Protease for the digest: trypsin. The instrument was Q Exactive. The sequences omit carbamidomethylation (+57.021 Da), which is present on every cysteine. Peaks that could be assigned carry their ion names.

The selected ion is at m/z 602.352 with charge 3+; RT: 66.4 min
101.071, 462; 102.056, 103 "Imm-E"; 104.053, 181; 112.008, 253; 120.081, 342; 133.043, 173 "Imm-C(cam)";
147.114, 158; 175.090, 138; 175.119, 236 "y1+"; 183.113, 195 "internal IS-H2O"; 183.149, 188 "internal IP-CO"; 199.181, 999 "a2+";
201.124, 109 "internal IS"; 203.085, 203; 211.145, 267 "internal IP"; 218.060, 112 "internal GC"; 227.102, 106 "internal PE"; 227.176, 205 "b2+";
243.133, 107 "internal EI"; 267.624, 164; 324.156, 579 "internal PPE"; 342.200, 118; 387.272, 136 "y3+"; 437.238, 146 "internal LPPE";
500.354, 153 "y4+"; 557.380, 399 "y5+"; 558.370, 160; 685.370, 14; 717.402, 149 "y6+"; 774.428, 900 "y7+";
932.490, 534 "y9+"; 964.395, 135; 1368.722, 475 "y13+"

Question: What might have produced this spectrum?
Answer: LIPLPPEISAGCGLVLR (very strong)

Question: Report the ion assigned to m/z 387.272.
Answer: The peak at m/z 387.272 is the ion y3+, which here means the last 3 residues (VLR), charge 1+.

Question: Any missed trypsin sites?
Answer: No missed cleavages.

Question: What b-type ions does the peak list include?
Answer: b2.